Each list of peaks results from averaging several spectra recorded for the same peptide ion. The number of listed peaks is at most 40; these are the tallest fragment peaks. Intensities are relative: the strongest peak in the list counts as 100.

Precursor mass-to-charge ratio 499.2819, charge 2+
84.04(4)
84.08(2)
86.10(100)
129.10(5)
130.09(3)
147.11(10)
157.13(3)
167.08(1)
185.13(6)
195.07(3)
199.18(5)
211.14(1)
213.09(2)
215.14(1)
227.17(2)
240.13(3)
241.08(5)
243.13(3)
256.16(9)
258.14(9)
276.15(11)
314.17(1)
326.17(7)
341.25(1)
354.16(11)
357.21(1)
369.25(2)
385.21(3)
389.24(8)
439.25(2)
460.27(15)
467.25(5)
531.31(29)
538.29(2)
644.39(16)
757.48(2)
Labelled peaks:
84.04,a1
84.08,imm. K-NH3
86.10,imm. L/I
129.10,y1-H2O
130.09,y1-NH3
147.11,y1
157.13,LA-CO internal
185.13,LA internal
199.18,IL-CO internal
213.09,a2
215.14,EI-CO internal
227.17,IL internal
241.08,b2
243.13,EI internal
256.16,LAA internal
258.14,y2-H2O
276.15,y2
314.17,ALE internal
326.17,a3
354.16,b3
369.25,ILAA internal
385.21,AALE internal
389.24,y3
439.25,a4
460.27,y4
467.25,b4
531.31,y5
538.29,b5
644.39,y6
757.48,y7
Sequences that fit:
1) E[Glu->pyro-Glu]EILAALEK | 99%
PTMs: cyclisation to pyroglutamate on E1; Elemental formula: C45H76N10O15; Calculated monoisotopic mass: 996.5492 Da; Matched intensity: 97%; Backbone bonds with an ion: 7 of 8; Taxon: Mus musculus; Order not fixed by the main ion series: E1-E2

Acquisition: The biological source of the sample is Mus musculus. Fragmentation = HCD.